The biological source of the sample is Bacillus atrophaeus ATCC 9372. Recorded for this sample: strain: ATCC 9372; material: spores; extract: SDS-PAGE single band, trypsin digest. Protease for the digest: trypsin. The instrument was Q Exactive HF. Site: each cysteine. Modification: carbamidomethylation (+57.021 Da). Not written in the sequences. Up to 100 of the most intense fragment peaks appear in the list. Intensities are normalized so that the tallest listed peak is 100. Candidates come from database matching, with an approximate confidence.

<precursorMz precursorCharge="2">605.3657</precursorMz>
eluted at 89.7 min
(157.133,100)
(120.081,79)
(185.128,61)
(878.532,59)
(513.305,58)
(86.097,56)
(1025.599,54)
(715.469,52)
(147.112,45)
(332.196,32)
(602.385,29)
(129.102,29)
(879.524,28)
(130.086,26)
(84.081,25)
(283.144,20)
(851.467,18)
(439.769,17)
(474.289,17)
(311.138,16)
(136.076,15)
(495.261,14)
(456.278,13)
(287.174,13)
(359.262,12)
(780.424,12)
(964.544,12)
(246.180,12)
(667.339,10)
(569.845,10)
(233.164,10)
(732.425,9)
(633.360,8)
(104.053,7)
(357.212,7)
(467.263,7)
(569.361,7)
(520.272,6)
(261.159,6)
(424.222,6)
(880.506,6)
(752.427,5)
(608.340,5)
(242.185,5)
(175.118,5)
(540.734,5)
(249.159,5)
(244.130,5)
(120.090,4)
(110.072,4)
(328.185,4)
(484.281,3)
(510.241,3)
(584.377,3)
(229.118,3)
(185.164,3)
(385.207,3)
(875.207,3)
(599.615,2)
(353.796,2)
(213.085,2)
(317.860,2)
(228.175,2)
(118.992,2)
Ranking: {"ALFYIKDIVK": "confident"}
Modified residues: none
Chemical formula: C60H96N12O14
Share of listed intensity explained: 86%
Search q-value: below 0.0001
Organism: Bacillus atrophaeus
Fragment assignments:
  157.133 a(2)
  120.081 imm(F)
  185.128 b(2)
  878.532 y(7)
  513.305 y(8) 2+
  86.097 imm(L/I)
  1025.599 y(8)
  715.469 y(6)
  147.112 y(1)
  332.196 b(3)
  602.385 y(5)
  129.102 y(1)-H2O
  130.086 y(1)-NH3
  84.081 imm(K-NH3)
  283.144 internal FY-CO
  851.467 b(7)
  439.769 y(7) 2+
  474.289 y(4)
  311.138 internal FY
  136.076 imm(Y)
  495.261 b(4)
  456.278 y(4)-H2O
  359.262 y(3)
  964.544 b(8)
  246.180 y(2)
  569.845 y(9) 2+
  233.164 internal LF-CO
  357.212 internal IKD
  467.263 a(4)
  520.272 internal YIKD
  261.159 internal LF
  424.222 internal LFY
  608.340 b(5)
  242.185 internal IK
  244.130 internal KD
  328.185 internal DIV
  584.377 y(5)-H2O
  229.118 internal DI